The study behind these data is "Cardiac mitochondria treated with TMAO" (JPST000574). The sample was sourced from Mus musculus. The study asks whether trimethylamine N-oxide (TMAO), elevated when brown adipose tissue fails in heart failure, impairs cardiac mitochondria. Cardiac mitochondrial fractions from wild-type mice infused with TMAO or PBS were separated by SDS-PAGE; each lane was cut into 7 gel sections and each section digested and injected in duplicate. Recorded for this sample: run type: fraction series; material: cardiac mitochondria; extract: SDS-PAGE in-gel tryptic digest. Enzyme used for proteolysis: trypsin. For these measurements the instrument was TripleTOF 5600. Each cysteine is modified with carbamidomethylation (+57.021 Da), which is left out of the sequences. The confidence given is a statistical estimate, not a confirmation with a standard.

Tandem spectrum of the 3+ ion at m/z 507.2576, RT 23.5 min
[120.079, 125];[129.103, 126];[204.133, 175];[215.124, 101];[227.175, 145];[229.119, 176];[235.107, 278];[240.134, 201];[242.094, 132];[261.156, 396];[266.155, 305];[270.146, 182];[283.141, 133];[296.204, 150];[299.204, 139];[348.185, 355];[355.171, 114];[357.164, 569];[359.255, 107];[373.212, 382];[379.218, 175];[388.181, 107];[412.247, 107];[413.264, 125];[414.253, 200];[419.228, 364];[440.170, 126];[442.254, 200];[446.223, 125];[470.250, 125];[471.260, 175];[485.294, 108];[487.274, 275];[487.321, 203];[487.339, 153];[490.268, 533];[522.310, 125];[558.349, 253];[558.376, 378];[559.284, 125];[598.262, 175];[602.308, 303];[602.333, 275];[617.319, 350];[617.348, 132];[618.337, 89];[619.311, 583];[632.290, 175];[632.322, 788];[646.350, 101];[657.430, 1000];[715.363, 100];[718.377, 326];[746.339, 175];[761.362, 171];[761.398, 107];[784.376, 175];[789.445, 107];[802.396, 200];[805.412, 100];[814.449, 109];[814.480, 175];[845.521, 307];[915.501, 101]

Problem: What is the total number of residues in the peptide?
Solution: Peptide length = 16 residues.

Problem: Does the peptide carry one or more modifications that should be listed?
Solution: No, there is none to report.

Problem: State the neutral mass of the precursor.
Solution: The neutral mass is 1518.751 Da, from (m/z − 1.00728) × 3.

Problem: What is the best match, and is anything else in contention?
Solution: SDGKIDVSVEAASGGK - 99%

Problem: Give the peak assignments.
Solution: 619.311 y7, 490.268 y6, 261.156 y3, 419.228 y5, 348.185 y4, 718.377 y8, 802.396 b8, 204.133 y2, 784.376 b8-H2O, 299.204 internal-GKI, 129.103 y1-H2O, 388.181 b4, 715.363 b7, 805.412 y9

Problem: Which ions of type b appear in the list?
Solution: b4, b7 and b8.

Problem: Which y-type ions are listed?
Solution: y2, y3, y4, y5, y6, y7, y8 and y9.

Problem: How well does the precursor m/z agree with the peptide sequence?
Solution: m/z (calc) = 507.2581; error = -1.0 ppm.